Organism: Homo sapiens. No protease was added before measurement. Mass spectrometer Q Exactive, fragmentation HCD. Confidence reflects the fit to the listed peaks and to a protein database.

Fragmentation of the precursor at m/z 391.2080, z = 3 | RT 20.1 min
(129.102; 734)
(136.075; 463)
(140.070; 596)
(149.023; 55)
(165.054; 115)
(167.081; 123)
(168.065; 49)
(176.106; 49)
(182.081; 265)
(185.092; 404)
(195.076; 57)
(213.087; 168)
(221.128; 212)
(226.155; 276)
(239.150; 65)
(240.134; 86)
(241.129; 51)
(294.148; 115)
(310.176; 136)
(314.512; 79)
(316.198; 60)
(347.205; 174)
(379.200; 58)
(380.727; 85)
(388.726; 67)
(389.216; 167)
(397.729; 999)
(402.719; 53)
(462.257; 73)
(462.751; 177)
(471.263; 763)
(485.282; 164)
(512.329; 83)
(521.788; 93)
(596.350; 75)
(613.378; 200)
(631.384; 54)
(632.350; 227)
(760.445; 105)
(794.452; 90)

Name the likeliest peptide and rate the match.
ETFTRVQKY, firm

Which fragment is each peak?
y6++ at 397.729, y7++ at 471.263, imm. Y at 136.075, y1 at 182.081, y7-NH3++ at 462.751, y5++ at 347.205, b2-H2O at 213.087, y6-NH3++ at 389.216, internal-TRVQ at 485.282, y2 at 310.176, y8++ at 521.788, y6 at 794.452, internal-RVQK at 512.329, y7+++ at 314.512, y7-H2O++ at 462.257, y6-H2O++ at 388.726